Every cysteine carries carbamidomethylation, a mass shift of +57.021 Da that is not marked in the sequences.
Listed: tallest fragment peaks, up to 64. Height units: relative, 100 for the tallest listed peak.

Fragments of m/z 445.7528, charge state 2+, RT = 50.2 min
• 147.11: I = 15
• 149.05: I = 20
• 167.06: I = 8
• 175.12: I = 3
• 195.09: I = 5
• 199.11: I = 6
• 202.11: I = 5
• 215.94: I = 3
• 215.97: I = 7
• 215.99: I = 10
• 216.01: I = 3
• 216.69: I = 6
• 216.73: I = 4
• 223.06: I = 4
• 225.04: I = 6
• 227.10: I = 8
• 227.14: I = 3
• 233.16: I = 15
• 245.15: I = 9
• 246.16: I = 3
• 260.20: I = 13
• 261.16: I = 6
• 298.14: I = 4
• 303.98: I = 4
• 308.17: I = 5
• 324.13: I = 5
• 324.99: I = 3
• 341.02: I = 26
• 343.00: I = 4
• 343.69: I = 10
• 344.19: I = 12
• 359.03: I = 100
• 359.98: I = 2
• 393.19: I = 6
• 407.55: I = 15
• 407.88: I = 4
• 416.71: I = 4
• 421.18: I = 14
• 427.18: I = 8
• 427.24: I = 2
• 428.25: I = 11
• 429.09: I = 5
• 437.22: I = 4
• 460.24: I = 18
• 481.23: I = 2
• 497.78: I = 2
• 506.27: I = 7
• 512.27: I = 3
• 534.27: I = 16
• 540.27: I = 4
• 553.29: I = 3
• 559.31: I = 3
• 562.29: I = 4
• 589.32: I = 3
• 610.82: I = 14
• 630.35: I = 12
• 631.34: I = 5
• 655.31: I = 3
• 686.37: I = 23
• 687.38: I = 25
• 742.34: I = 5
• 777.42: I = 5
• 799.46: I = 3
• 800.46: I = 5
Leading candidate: LFAVPSEK (confidence 90%)
Elemental formula: C42H67N9O12
Mass error: +0.1 ppm
Bonds covered: 5 of 7
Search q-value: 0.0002
Source protein: Secretogranin-3 (SCG3, A6QLI2)
Taxon: Bos taurus
Precursor neutral mass: 889.491 Da
Stretches of unproven order: P5-E7
Fragment annotation:
• 147.11: I = 15 = y1+
• 149.05: I = 20 = ?
• 167.06: I = 8 = ?
• 175.12: I = 3 = ?
• 195.09: I = 5 = ?
• 199.11: I = 6 = ?
• 202.11: I = 5 = ?
• 215.94: I = 3 = ?
• 215.97: I = 7 = ?
• 215.99: I = 10 = ?
• 216.01: I = 3 = ?
• 216.69: I = 6 = ?
• 216.73: I = 4 = ?
• 223.06: I = 4 = ?
• 225.04: I = 6 = ?
• 227.10: I = 8 = ?
• 227.14: I = 3 = ?
• 233.16: I = 15 = a2+
• 245.15: I = 9 = ?
• 246.16: I = 3 = ?
• 260.20: I = 13 = ?
• 261.16: I = 6 = b2+
• 298.14: I = 4 = ?
• 303.98: I = 4 = ?
• 308.17: I = 5 = ?
• 324.13: I = 5 = ?
• 324.99: I = 3 = ?
• 341.02: I = 26 = ?
• 343.00: I = 4 = ?
• 343.69: I = 10 = ?
• 344.19: I = 12 = ?
• 359.03: I = 100 = ?
• 359.98: I = 2 = ?
• 393.19: I = 6 = ?
• 407.55: I = 15 = ?
• 407.88: I = 4 = ?
• 416.71: I = 4 = ?
• 421.18: I = 14 = ?
• 427.18: I = 8 = ?
• 427.24: I = 2 = ?
• 428.25: I = 11 = ?
• 429.09: I = 5 = ?
• 437.22: I = 4 = ?
• 460.24: I = 18 = y4+
• 481.23: I = 2 = ?
• 497.78: I = 2 = ?
• 506.27: I = 7 = ?
• 512.27: I = 3 = ?
• 534.27: I = 16 = ?
• 540.27: I = 4 = ?
• 553.29: I = 3 = ?
• 559.31: I = 3 = y5+
• 562.29: I = 4 = ?
• 589.32: I = 3 = ?
• 610.82: I = 14 = ?
• 630.35: I = 12 = y6+
• 631.34: I = 5 = ?
• 655.31: I = 3 = ?
• 686.37: I = 23 = ?
• 687.38: I = 25 = ?
• 742.34: I = 5 = ?
• 777.42: I = 5 = y7+
• 799.46: I = 3 = ?
• 800.46: I = 5 = ?
Apparently also in the isolation window: LPEGHLPEAELK [z=3] - y2+ = 260.20 | b5+ = 534.27 | y5+ = 589.32 | y6+ = 686.37 | y7+ = 799.46

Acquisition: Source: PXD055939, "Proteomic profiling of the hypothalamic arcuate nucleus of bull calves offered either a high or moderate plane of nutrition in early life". Species: Bos taurus. Tissue homogenised with beads, protein extracted and digested with the PreOmics iST kit; peptides in 3% acetonitrile/0.1% formic acid analysed by label-free nanoLC-MS/MS on an M-Class UPLC coupled to a Q Exactive HF-X; MaxQuant/Andromeda search. Sample conditions: material: hypothalamic arcuate nucleus. Proteins were subjected to digestion with trypsin. Frag. method: HCD.